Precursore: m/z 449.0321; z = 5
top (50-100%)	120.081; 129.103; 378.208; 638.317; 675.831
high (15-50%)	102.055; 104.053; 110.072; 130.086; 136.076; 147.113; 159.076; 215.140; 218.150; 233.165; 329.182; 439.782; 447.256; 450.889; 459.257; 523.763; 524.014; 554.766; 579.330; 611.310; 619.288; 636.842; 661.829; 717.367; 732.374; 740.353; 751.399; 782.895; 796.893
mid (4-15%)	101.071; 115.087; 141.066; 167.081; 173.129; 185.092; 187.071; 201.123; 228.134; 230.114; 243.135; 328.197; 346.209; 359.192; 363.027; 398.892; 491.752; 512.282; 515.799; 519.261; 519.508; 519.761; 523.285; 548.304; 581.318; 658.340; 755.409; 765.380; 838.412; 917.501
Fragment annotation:
y1+ +K	147.11
y2+ +A	218.15
y3+ +Q	346.21
y4+ +T	447.26
y5+ +T	548.30
b2+ +LE	243.14
b9++	611.31
b10++ +E	675.83
b10+++	450.89
b11++ +L	732.37
b12++ +E	796.89
y1-H2O+	129.10
y1-NH3+	130.09
y2-NH3+	201.12
y3-H2O+	328.20
y3-NH3+	329.18
b13-H2O++	838.41
a2+	215.14
imm(Q)	101.07
imm(E)	102.06
imm(H)	110.07
Top hit: LEDLHRRWDELETTTQAK - confident
PTMs: none
Molecular formula: C96H153N29O33
Calculated monoisotopic mass: 2240.1186 Da
Matched intensity: 43%
Bonds covered: 10 of 17
Observed mass: 2240.124 Da
Residues whose order the peaks leave open: L1-E2, D3-D9

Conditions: This sample is of Mus musculus origin. Recorded for this sample: strain: C57BL/10J; extract: SDS lysate, MED FASP LysC and trypsin digest. Digested with trypsin. Note that the data were acquired on Q Exactive HF with HCD fragmentation.